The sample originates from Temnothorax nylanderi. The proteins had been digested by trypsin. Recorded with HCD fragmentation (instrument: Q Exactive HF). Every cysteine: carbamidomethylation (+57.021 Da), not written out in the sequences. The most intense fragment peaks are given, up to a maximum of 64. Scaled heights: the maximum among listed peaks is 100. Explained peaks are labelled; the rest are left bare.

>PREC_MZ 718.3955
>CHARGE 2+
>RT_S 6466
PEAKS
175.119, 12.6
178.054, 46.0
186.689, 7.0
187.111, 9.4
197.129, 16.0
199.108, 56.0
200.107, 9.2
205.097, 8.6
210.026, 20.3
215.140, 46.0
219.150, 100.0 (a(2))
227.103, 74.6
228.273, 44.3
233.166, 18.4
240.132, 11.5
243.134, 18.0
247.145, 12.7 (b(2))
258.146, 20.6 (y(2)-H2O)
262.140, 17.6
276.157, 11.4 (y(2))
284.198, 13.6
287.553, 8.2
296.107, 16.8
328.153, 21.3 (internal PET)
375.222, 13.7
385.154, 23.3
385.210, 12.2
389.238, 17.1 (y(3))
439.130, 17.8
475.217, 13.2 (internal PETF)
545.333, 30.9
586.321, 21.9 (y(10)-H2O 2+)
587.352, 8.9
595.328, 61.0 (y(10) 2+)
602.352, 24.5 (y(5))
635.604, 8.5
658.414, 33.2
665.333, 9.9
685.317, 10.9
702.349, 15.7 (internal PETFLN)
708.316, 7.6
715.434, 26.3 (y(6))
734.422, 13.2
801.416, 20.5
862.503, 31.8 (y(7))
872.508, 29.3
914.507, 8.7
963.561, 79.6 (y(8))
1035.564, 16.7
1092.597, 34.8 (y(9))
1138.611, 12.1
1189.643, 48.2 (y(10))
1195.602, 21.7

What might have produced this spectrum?
FVPETFLNVLEK (confidence 0.99)
Likely also present: EICYDVLGLLDK, charge 2, m/z 719.37; its peaks: b(2) 243.134, y(2) 262.140, y(3) 375.222, y(5) 545.333, y(6) 658.414, y(8) 872.508, y(10) 1195.602